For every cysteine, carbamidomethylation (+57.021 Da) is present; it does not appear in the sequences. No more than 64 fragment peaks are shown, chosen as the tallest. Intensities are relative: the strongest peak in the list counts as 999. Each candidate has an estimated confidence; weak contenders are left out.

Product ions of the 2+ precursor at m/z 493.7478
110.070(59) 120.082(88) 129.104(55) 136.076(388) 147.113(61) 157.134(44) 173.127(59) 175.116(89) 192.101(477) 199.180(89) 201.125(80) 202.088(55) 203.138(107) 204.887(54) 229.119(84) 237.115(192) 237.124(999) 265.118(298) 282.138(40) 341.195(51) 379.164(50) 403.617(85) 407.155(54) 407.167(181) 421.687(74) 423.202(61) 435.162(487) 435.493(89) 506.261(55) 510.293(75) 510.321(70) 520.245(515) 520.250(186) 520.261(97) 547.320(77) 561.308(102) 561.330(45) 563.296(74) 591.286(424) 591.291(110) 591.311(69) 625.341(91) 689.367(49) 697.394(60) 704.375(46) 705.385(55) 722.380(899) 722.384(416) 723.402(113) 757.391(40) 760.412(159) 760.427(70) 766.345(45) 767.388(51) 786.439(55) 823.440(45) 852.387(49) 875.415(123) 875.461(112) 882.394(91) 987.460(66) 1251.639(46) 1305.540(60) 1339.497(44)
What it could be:
- YTPDGHLAL (prob. 0.99)
Chemical formula: C45H67N11O14; Calculated mass: 985.4869 Da; Precursor mass error: -5.9 ppm; Share of listed intensity explained: 37%; Backbone bonds with an ion: 5 of 8; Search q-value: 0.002; Protein's organism: Pan troglodytes; Neutral mass: 985.481 Da; Specificity: one end was not made by the enzyme
Marked peaks:
110.070 imm(H)
136.076 imm(Y)
203.138 y2
237.124 a2
265.118 b2
407.167 internal PDGH
423.202 internal DGHL
510.293 y5
520.250 internal PDGHL
591.286 internal PDGHLA
625.341 y6
704.375 y7-18
722.384 y7
766.345 b7-18
823.440 y8

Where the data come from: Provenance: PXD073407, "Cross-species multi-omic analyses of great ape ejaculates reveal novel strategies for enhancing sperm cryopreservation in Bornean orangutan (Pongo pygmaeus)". The study's record names Pan troglodytes and Pongo pygmaeus. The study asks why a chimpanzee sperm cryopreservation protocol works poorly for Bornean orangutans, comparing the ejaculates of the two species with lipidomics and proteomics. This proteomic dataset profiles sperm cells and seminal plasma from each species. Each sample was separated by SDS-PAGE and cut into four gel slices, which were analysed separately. Conditions of this sample: material: sperm cells. The enzyme used for digestion was trypsin. Measured on Orbitrap Fusion.